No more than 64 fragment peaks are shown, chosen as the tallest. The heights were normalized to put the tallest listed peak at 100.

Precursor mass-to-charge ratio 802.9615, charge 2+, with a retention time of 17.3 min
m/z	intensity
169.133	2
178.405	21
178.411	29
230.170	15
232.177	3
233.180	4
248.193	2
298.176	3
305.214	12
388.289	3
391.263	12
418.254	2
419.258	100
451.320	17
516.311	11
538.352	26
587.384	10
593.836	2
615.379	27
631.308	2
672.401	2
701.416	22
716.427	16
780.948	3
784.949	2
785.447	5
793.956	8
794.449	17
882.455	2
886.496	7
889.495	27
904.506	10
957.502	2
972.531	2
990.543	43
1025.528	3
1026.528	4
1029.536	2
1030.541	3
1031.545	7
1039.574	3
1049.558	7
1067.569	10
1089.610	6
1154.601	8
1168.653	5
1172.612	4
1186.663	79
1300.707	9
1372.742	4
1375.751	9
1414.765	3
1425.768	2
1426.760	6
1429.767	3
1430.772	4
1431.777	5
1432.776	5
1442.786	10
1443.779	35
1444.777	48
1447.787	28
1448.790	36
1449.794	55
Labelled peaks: 298.18 int(PVT) | 305.21 cleaved tag | 391.26 a1 | 419.26 b1 | 451.32 y1 | 516.31 b2 | 538.35 y2 | 587.38 a3 | 593.84 y8++ | 615.38 b3 | 701.42 y3 | 716.43 b4 | 785.45 b5-H2O | 793.96 precursor-H2O++ | 794.45 precursor-NH3++ | 886.50 b6-H2O | 889.50 y5 | 904.51 b6 | 972.53 y6-H2O | 990.54 y6 | 1039.57 a7 | 1049.56 b7-H2O | 1067.57 b7 | 1089.61 y7 | 1154.60 b8 | 1168.65 y8-H2O | 1186.66 y8
Putative peptide: (tmtpro)-NPVTSTYSK(tmtpro), 99%
Calculated mass: 1603.9067 Da; Mass error: +1.1 ppm; Share of listed intensity explained: 57%; Backbone bonds with an ion: 7 of 8; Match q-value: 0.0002; Observed mass: 1603.908 Da

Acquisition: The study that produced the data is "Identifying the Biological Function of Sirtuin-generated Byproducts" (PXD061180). The sample was taken from Homo sapiens. Experimental condition: strain: HCT116; material: cell lysate; extract: soluble fraction after 48-58 °C heat gradient; multiplexed treatments: water control, O-acetyl-ADP-ribose, ADP-ribose, nicotinamide, NAD, AMP (1 mM each). Digestion protease: trypsin. Fragmentation: HCD; instrument: Orbitrap Fusion Lumos.